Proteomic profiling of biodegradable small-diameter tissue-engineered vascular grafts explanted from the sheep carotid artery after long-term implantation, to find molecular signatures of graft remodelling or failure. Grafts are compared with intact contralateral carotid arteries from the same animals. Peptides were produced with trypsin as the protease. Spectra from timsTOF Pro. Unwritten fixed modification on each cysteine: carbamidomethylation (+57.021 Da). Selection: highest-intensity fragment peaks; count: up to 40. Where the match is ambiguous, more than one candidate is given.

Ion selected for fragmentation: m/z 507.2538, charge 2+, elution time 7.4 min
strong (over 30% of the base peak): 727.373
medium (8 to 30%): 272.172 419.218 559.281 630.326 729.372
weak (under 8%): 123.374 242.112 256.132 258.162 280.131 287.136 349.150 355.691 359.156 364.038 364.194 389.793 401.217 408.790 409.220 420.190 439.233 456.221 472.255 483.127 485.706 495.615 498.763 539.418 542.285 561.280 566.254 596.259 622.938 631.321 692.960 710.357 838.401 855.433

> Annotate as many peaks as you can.
256.132,internal PAS
272.172,y2+
287.136,b3+
359.156,internal ASAE
364.194,y7++
401.217,y3+
419.218,y8-H2O++
472.255,y4+
559.281,y5+
596.259,b7-NH3+
630.326,y6+
710.357,y7-NH3+
727.373,y7+
838.401,y8-NH3+
855.433,y8+

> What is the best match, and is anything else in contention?
SAQPASAEPR
How sure: very high, 99%

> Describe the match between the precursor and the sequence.
The calculated m/z is 507.2542, so the error is -0.7 ppm.

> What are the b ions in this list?
b3.

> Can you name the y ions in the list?
y2, y3, y4, y5, y6, y7 and y8.